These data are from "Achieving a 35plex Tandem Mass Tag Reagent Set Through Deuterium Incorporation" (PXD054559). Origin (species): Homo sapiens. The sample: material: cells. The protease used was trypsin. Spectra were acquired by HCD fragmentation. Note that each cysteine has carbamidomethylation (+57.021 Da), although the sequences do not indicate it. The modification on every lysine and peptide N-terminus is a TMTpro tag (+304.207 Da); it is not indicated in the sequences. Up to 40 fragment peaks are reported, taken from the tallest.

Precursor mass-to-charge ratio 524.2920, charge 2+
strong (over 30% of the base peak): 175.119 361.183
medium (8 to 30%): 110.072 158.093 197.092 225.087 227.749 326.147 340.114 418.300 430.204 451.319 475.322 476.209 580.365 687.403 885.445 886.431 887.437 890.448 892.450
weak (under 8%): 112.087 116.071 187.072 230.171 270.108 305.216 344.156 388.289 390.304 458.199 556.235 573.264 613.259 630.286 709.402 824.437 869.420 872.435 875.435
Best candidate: LGPN[+0.9840]GER
Reliability: confident
Modifications: deamidation on N4 | Chemical formula: C38[13C]7H75N11[15N]2O15 | Monoisotopic mass: 1046.5681 Da | Precursor error: +1.3 ppm | Intensity explained: 54% | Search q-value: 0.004 | Order taken from the database: G5-E6
Ion assignments: 361.183 is y3; 175.119 is y1; 418.300 is b1; 475.322 is b2; 687.403 is b4; 476.209 is y4; 158.093 is y1-NH3; 630.286 is y6; 187.072 is internal GE; 390.304 is a1; 556.235 is y5-NH3; 112.087 is imm R-NH3; 270.108 is internal GPN[+0.9840]; 305.216 is intact tag; 613.259 is y6-NH3; 458.199 is y4-H2O; 344.156 is y3-NH3; 573.264 is y5